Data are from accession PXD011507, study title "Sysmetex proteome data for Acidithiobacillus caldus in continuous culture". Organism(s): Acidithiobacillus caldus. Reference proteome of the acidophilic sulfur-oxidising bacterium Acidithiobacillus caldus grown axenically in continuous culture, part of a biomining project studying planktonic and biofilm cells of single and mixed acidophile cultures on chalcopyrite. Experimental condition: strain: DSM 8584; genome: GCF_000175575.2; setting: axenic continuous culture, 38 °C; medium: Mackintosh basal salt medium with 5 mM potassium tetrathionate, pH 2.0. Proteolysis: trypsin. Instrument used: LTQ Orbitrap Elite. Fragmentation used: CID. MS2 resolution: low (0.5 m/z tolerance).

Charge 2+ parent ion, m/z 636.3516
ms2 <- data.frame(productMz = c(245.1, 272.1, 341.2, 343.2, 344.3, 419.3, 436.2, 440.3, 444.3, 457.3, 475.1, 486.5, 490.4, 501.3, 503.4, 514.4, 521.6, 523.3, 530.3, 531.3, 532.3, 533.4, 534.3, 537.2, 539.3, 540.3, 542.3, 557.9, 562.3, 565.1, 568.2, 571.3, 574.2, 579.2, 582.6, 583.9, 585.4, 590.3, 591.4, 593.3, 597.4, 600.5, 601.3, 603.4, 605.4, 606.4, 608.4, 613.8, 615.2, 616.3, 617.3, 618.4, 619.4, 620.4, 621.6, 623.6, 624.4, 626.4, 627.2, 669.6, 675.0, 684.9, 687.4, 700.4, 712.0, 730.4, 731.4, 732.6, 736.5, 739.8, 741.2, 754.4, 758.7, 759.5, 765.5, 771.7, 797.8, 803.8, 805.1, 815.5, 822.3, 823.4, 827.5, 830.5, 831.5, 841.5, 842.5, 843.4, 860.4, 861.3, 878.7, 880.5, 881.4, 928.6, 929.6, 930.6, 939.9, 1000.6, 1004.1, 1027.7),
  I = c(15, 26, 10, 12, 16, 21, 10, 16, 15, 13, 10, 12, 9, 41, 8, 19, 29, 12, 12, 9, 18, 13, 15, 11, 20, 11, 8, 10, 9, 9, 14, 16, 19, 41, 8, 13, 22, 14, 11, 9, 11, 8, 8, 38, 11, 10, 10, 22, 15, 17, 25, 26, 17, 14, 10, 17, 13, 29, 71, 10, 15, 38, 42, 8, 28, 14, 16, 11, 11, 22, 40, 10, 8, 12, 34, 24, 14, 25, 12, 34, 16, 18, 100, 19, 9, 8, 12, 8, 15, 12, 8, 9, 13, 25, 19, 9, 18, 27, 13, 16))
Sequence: LMVLQWGTAPR
Conf.: very high
Molecular formula: C58H94N16O14S; Matched intensity: 20%; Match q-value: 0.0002
Fragment ions: 245.1 = b2 | 343.2 = y3 | 344.3 = b3 | 444.3 = y4 | 457.3 = b4 | 501.3 = y5 | 585.4 = b5 | 627.2 = precursor-H2O^2+ | 687.4 = y6 | 754.4 = b6-NH3 | 815.5 = y7 | 928.6 = y8 | 1000.6 = b9 | 1027.7 = y9